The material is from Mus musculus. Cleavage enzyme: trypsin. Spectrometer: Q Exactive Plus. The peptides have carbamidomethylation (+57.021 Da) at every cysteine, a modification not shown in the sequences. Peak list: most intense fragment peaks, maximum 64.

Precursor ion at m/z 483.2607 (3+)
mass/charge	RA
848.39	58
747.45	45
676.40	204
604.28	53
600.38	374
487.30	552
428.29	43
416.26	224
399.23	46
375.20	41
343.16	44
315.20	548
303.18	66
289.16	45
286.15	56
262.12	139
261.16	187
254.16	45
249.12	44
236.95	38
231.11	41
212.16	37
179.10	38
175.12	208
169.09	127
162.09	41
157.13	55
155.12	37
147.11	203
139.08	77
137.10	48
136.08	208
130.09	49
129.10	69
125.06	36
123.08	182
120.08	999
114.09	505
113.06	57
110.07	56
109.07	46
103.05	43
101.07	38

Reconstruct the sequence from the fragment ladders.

From precursor m/z 483.2607 and charge 3+, the neutral mass comes to 1446.760 Da.

y series, read from the C-terminus, beginning at water plus a proton (19.018):
y1 175.12: +156.10 = R
y2 303.18: +128.06 = Q
y3 416.26: +113.08 = L/I
y4 487.30: +71.04 = A
y5 600.38: +113.08 = L/I
y6 747.45: +147.07 = F
From the final y ion to the full peptide (MH+): 700.32 = a gap of unknown composition

For the b series, read from the N-terminus and start from a proton (1.007):
b2 262.12: +261.11 = a gap that may be F + N (this step gives no order)
b3 375.20: +113.08 = L/I
b5 604.28: +229.08 = a gap that may be D + N (this step gives no order)
b7 848.39: +244.11 = a gap that may be F + P, or L/I + M (this step gives no order)

Between the cleavages of b 604.28 and y 747.45, by the precursor mass: 97.04 = P

Result: <gap 261.11>L<gap 229.08>PFLALQR, incomplete where a mass is shown. Leu and Ile weigh the same, so both are written L.

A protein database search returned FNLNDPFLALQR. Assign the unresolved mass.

261.11 Da is FN, whose residues add up to 261.111.
229.08 Da is ND, whose residues add up to 229.070.
Its calculated mass is 1446.762 Da, and the precursor gives 1446.760.

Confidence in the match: 0.99
Peak assignments: 120.08 -> imm(F); 487.30 -> y4; 600.38 -> y5; 416.26 -> y3; 175.12 -> y1; 261.16 -> FL internal; 262.12 -> b2; 303.18 -> y2; 848.39 -> b7; 286.15 -> y2-NH3; 604.28 -> b5; 747.45 -> y6; 343.16 -> LND internal; 375.20 -> b3; 101.07 -> imm(Q)